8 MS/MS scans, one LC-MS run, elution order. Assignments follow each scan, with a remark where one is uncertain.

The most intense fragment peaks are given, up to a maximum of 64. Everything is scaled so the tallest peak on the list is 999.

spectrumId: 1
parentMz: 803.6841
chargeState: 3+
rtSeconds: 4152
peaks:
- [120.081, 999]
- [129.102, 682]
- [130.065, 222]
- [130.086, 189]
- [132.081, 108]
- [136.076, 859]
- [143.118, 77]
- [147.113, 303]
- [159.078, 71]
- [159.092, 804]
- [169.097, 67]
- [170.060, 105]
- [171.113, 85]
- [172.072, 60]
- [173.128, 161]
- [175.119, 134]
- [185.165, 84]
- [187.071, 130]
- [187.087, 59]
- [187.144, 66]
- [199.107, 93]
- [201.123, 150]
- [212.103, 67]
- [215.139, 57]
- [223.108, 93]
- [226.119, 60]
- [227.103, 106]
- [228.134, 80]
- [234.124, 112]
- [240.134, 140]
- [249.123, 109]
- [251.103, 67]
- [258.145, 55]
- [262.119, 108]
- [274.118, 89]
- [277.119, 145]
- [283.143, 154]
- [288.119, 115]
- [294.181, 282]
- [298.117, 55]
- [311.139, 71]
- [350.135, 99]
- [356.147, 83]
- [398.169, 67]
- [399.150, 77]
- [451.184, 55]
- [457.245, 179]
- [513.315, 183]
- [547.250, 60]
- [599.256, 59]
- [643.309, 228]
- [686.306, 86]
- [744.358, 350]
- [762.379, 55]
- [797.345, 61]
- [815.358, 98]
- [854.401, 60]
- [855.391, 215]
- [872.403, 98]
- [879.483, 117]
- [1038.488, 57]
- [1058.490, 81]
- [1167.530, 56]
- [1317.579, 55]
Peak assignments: 120.08 imm. F | 136.08 imm. Y | 159.09 imm. W | 129.10 y(1)-H2O | 744.36 y(6) | 147.11 y(1) | 294.18 y(2) | 643.31 y(5) | 855.39 y(7)-NH3 | 130.09 y(1)-NH3 | 457.25 y(3) | 283.14 int. YF-CO | 277.12 int. FE | 240.13 b(2)-H2O | 187.07 int. EG | 288.12 int. TGE | 249.12 int. FE-CO | 350.14 int. GEY | 815.36 b(7) | 223.11 int. SY-CO | 1058.49 y(8) | 159.08 int. TG | 311.14 int. YF | 251.10 int. SY | 398.17 int. SYF | 797.35 y(13)²⁺ | 854.40 y(7)-H2O | 547.25 b(5)-H2O | 451.18 int. TGEY | 1317.58 y(11) | 258.15 b(2)
Best hit: EKGSYSYFEGSDWQTGEYFK picked at isotope +1
Confidence: 0.99
Modifications: none; Cleavages seen: 9 of 19; Order taken from the database: E1-K2, G3-Y7, F8-E9, G10-D12, W13-Q14, G16-E17

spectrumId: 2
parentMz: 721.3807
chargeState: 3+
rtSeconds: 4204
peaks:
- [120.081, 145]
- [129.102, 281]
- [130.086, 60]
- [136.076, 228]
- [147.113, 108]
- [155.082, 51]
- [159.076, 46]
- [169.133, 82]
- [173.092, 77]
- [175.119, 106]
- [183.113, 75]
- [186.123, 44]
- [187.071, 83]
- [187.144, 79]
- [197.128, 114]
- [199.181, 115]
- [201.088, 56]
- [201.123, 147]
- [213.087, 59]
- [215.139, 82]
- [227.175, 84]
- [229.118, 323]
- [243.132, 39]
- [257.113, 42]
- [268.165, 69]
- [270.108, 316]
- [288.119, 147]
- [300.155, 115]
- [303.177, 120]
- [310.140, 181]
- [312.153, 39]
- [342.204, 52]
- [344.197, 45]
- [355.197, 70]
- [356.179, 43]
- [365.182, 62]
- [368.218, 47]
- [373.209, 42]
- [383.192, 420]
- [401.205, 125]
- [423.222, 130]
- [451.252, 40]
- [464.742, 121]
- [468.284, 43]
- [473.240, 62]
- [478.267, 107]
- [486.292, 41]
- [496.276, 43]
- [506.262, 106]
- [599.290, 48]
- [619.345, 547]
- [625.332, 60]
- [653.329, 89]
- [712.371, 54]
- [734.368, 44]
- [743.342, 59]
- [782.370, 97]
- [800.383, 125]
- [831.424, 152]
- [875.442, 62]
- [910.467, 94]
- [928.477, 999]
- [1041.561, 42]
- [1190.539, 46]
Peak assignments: 928.48 b(9)-NH3 | 270.11 int. TEG-H2O | 136.08 imm. Y | 288.12 int. TEG | 401.21 int. LTEG | 464.74 b(9)-NH3²⁺ | 199.18 a(2) | 175.12 y(1) | 227.18 b(2) | 875.44 y(7) | 712.37 y(6) | 342.20 int. LEV | 599.29 y(5) | 1041.56 b(10)-NH3
Best hit: LLYKGPGTDLEVYLTEGHR picked at isotope +1
Confidence: 0.75

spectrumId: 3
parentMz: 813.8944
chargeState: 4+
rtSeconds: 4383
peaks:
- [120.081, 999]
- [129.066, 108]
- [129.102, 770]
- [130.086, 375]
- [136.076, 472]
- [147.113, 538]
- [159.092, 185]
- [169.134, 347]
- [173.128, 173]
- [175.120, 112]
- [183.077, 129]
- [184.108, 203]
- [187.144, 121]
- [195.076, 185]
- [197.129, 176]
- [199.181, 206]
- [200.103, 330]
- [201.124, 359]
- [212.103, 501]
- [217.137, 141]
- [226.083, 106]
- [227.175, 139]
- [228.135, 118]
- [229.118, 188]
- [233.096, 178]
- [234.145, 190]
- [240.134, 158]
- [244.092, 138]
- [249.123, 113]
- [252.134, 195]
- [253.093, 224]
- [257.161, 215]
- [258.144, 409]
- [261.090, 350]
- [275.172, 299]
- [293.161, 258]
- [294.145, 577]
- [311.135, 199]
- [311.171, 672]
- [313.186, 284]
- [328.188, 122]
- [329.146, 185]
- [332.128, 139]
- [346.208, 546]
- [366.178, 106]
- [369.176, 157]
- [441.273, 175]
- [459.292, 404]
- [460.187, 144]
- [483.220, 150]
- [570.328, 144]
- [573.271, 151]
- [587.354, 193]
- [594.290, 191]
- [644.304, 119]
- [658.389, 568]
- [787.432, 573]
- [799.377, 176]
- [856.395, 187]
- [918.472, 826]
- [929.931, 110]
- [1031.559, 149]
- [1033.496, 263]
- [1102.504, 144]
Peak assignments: 120.08 imm. F | 918.47 y(8) | 129.10 y(1)-H2O | 311.17 b(3) | 294.15 b(3)-NH3 | 787.43 y(7) | 658.39 y(6) | 346.21 y(3) | 147.11 y(1) | 212.10 b(2) | 136.08 imm. Y | 258.14 y(2)-NH3 | 459.29 y(4) | 130.09 y(1)-NH3 | 201.12 int. SI | 261.09 int. ME | 169.13 int. PV-CO | 200.10 int. AQ | 275.17 y(2) | 313.19 int. AQL | 293.16 b(3)-H2O | 257.16 y(2)-H2O | 184.11 a(2) | 311.14 int. EAQ-H2O | 587.35 y(5) | 856.40 b(16)²⁺ | 195.08 b(2)-NH3 | 329.15 int. EAQ | 233.10 int. ME-CO | 197.13 int. PV | 799.38 b(15)²⁺ | 173.13 int. SI-CO | 369.18 int. PVGD | 483.22 b(5) | 1031.56 y(9) | 570.33 y(5)-NH3 | 460.19 int. MEAQ | 332.13 int. MEA | 228.14 int. NI | 249.12 int. FT | 929.93 b(17)²⁺
Best hit: NPVGDYGVDKHMNIGNFTSSSIMEAQLAQK picked at isotope +1
Confidence: 0.99
Modifications: none; Cleavages seen: 15 of 29; Order taken from the database: N1-P2, G4-D5, Y6-G15, T18-S21

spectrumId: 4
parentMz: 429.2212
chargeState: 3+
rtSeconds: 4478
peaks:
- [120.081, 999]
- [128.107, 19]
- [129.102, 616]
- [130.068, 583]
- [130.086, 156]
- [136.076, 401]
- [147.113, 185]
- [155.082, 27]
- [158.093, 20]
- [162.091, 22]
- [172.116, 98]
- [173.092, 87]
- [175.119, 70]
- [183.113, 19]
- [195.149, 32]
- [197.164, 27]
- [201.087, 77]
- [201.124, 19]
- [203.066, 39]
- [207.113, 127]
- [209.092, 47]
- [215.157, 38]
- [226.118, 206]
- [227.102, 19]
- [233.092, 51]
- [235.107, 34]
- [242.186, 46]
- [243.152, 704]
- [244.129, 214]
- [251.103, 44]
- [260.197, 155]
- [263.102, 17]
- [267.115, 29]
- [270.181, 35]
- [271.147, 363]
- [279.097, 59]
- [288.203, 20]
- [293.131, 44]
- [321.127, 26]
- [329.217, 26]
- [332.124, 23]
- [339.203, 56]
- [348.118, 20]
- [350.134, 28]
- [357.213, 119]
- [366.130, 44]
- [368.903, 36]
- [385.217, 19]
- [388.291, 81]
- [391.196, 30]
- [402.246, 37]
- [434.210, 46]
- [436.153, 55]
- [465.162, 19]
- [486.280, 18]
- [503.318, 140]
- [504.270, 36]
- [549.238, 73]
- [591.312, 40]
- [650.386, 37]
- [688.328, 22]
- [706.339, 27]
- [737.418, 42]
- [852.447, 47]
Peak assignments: 120.08 imm. F | 243.15 a(2) | 129.10 y(1)-H2O | 136.08 imm. Y | 271.15 b(2) | 244.13 int. DK | 147.11 y(1) | 130.09 y(1)-NH3 | 260.20 y(2) | 503.32 y(4) | 207.11 int. SF-CO | 357.21 int. DKI | 388.29 y(3) | 549.24 b(4) | 279.10 int. YD | 852.45 y(7) | 434.21 b(3) | 242.19 y(2)-H2O | 366.13 int. YDS | 251.10 int. YD-CO | 737.42 y(6) | 203.07 int. DS | 650.39 y(5) | 235.11 int. SF | 391.20 int. FDK | 350.13 int. DSF | 332.12 int. DSF-H2O | 348.12 int. YDS-H2O | 465.16 int. DSFD | 263.10 int. FD
Best hit: (+26)-IMYDSFDKIK
Confidence: 0.85
Modifications: an acetaldehyde adduct on the N-terminus; Error: -0.5 ppm; Cleavages seen: 8 of 9; Order taken from the database: I1-M2

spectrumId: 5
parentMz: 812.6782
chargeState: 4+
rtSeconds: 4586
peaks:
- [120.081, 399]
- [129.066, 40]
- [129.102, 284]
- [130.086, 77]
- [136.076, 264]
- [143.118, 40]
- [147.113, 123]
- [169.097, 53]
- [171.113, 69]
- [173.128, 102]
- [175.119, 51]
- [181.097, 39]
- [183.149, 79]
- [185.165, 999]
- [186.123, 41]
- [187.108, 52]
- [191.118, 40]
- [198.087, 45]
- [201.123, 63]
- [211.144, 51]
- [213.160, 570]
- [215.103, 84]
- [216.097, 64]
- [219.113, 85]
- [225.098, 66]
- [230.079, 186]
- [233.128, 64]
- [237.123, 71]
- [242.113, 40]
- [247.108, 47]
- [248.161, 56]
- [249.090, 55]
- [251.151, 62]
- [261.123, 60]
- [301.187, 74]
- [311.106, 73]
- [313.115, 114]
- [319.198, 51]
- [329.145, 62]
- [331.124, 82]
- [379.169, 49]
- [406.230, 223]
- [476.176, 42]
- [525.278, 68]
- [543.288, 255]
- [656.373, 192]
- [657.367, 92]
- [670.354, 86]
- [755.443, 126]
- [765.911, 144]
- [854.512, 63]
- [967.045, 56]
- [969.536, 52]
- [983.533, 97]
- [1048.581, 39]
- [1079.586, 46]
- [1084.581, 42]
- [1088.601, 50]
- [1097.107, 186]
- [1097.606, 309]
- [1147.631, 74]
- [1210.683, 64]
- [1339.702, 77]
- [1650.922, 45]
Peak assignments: 185.17 a(2) | 213.16 b(2) | 1097.61 y(11) | 129.10 y(1)-H2O | 136.08 imm. Y | 543.29 y(5) | 406.23 y(4) | 656.37 y(6) | 1097.11 y(20)²⁺ | 230.08 int. DN | 755.44 y(7) | 147.11 y(1) | 313.12 int. DNT-H2O | 215.10 int. VD | 331.12 int. DNT | 183.15 int. PL-CO | 130.09 y(1)-NH3 | 1147.63 y(21)²⁺ | 301.19 y(3)-H2O | 311.11 int. YM(ox) | 171.11 int. LG | 525.28 y(5)-H2O | 225.10 int. HS | 1210.68 y(12) | 233.13 int. PY-CO | 216.10 int. NT | 854.51 y(8) | 251.15 int. LH | 329.15 int. VDN | 261.12 int. PY | 248.16 y(2) | 967.05 y(18)²⁺ | 249.09 int. M(ox)T | 187.11 int. VD-CO | 969.54 y(9) | 319.20 y(3) | 211.14 int. PL | 1088.60 y(20)-NH3²⁺ | 1079.59 y(11)-H2O | 198.09 int. NT-H2O | 129.07 int. GA | 143.12 int. LG-CO | 1048.58 y(19)²⁺
Best hit: VIVDNTYM(ox)TPYLQRPLDLGADVVLHSATK picked at isotope +2
Confidence: 0.95
Modifications: oxidation on M8; Cleavages seen: 16 of 28; Order taken from the database: V1-I2, V3-M8, L12-D17, G19-A20

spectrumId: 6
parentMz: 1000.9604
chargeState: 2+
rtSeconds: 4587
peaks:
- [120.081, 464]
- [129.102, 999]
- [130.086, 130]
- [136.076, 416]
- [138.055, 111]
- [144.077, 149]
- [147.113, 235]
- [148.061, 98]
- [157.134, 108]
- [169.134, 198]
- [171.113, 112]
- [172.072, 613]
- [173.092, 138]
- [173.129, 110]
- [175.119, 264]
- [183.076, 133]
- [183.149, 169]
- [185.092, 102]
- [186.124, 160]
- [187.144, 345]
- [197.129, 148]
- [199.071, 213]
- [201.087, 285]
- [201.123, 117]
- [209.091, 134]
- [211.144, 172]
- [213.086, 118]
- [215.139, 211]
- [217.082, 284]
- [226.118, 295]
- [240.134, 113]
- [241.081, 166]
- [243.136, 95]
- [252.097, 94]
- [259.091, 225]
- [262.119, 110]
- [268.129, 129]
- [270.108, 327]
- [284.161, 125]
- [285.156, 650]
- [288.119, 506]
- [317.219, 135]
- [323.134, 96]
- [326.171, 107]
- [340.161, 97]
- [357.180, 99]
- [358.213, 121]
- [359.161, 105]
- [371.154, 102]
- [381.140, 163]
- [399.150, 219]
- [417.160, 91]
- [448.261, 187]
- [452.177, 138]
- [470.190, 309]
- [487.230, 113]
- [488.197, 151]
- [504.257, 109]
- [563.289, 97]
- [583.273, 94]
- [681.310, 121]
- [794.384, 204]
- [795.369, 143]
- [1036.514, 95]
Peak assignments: 288.12 b(3) | 120.08 imm. F | 270.11 b(3)-H2O | 470.19 b(5)-H2O | 201.09 b(2) | 259.09 y(2)-H2O | 399.15 b(4)-H2O | 488.20 b(5) | 173.09 a(2) | 183.08 b(2)-H2O | 681.31 y(5) | 504.26 int. FNNK | 148.06 y(1) | 583.27 b(6)-H2O | 417.16 b(4)
Best hit: EASEAIETIFNNKFEEE picked at isotope +1
Confidence: 0.85
Modifications: none; Cleavages seen: 6 of 16; Order taken from the database: E1-A2, I6-N12, K13-E16

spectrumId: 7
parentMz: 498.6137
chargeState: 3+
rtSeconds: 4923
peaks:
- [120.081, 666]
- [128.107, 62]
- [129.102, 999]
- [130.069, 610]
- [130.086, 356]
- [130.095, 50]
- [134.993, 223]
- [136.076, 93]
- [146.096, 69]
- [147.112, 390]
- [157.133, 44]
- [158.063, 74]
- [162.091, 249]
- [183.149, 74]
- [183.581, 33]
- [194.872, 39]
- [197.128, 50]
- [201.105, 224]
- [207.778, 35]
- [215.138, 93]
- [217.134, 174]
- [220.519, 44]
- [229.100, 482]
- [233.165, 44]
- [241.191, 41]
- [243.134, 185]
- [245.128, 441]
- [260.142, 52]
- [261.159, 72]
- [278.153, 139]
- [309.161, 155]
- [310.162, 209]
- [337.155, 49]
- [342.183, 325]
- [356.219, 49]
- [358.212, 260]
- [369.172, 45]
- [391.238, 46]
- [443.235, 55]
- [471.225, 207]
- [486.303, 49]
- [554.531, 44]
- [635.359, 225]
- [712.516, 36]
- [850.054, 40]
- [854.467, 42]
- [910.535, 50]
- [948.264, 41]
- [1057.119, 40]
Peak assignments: 129.10 y(1)-H2O | 120.08 imm. F | 130.07 a(1) | 229.10 b(2) | 245.13 int. PF | 147.11 y(1) | 130.09 y(1)-NH3 | 342.18 b(3) | 358.21 int. PFI | 635.36 y(5) | 201.11 a(2) | 471.23 b(4) | 243.13 int. LE | 217.13 int. PF-CO | 278.15 y(2) | 215.14 int. LE-CO | 158.06 b(1) | 261.16 int. LF | 443.24 a(4) | 260.14 y(2)-H2O | 356.22 int. LEL | 486.30 int. LFKP | 391.24 y(3) | 233.17 int. LF-CO
Best hit: (+26)-MALELFKPFIMK
Confidence: 0.90
Modifications: an acetaldehyde adduct on the N-terminus; Error: +0.4 ppm; Cleavages seen: 8 of 11; Order taken from the database: L5-K7, P8-F9

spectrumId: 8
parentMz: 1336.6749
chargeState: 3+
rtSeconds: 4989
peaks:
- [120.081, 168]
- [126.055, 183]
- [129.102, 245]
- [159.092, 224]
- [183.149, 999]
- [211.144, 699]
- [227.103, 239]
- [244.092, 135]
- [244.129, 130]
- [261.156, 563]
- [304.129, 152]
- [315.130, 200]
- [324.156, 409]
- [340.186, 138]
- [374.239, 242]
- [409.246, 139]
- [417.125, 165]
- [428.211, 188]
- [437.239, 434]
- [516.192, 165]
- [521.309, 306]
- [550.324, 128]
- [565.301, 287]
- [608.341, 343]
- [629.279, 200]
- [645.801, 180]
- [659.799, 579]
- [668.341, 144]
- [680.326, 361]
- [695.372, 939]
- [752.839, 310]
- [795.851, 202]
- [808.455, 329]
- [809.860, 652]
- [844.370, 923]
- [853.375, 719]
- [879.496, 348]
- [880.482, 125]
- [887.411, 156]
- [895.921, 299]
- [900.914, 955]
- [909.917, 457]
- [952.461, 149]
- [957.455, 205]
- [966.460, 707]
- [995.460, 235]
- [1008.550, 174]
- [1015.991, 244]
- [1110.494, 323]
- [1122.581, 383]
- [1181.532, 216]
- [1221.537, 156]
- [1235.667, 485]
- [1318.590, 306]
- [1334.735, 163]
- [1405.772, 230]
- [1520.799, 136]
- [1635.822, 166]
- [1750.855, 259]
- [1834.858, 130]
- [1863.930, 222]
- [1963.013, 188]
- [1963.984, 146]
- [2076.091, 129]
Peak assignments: 183.15 a(2) | 900.91 b(16)-H2O²⁺ | 695.37 y(6) | 966.46 b(17)²⁺ | 211.14 b(2) | 261.16 y(2) | 1235.67 y(11) | 909.92 b(16)²⁺ | 437.24 b(4) | 324.16 int. PPE | 1122.58 y(10) | 680.33 int. PPELQD | 879.50 y(8) | 608.34 y(5) | 808.46 y(7) | 521.31 y(4) | 565.30 int. PPELQ | 1750.86 y(16) | 129.10 y(1)-H2O | 374.24 y(3) | 227.10 int. PE | 1405.77 y(13) | 159.09 imm. W | 1863.93 y(17) | 957.46 b(17)-H2O²⁺ | 315.13 int. NEA | 1963.01 y(18) | 120.08 imm. F | 1635.82 y(15) | 417.13 int. DDDA | 1334.74 y(12) | 409.25 a(4) | 340.19 int. PEL | 1520.80 y(14) | 244.09 int. QD | 244.13 y(2)-NH3 | 2076.09 y(19) | 550.32 b(5)
Best hit: IPPELQDSLDDAHWNSIIVIDDDAVLNEAISSFLNK picked at isotope +1
Confidence: 0.99
Modifications: none; Cleavages seen: 21 of 35; Order taken from the database: I1-P2, P3-E4, Q6-S16, N27-E28, N35-K36

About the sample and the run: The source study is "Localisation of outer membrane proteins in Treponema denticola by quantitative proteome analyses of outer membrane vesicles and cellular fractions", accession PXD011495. Species of origin: Treponema denticola ATCC 35405. SDS-PAGE for 6 min, in-gel trypsin digestion, Orbitrap (Q Exactive) LC-MS/MS, label-free quantification with MaxQuant. Sample details: strain: ATCC 35405. The peptides come from proteins digested with trypsin. Run on Q Exactive.